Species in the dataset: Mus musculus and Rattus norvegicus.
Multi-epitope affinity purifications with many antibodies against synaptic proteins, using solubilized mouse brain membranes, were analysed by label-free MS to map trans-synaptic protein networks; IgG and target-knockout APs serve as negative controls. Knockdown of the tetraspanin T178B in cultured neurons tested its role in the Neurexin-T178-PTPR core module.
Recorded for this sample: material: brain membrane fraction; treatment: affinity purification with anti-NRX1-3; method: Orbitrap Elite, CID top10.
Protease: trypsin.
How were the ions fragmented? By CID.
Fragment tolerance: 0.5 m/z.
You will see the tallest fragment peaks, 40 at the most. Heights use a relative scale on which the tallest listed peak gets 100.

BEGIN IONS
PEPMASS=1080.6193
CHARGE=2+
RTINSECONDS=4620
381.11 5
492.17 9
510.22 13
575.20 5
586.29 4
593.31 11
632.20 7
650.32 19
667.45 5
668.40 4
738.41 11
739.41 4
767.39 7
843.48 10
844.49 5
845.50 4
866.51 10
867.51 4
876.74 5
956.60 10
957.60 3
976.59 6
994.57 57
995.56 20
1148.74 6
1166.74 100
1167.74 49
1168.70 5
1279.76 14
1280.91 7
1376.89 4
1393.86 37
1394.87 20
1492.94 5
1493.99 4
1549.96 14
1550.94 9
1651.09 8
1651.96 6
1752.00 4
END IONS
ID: [Gln->pyro-Glu]-QPSITTGVNIPIITELAKPGK (near certain, 99%)
Modifications: cyclisation to pyroglutamate on the N-terminus; Monoisotopic mass: 2159.2202 Da; Share of listed intensity explained: 87%; Backbone bonds with an ion: 9 of 20; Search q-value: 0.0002
Peak labels: 381.11 = a4, 492.17 = b5-H2O, 510.22 = b5, 593.31 = b6-H2O, 650.32 = b7-H2O, 767.39 = b8, 843.48 = y8, 844.49 = y8 iso1, 876.74 = y17 2+, 956.60 = y9, 957.60 = y9 iso1, 994.57 = b10, 995.56 = b10 iso1, 1148.74 = y11-H2O, 1166.74 = y11, 1167.74 = y11 iso1, 1279.76 = y12, 1280.91 = y12 iso1, 1376.89 = y13-NH3, 1393.86 = y13, 1394.87 = y13 iso1, 1492.94 = y14, 1493.99 = y14 iso1, 1549.96 = y15, 1550.94 = y15 iso1, 1651.09 = y16, 1651.96 = y16 iso1, 1752.00 = y17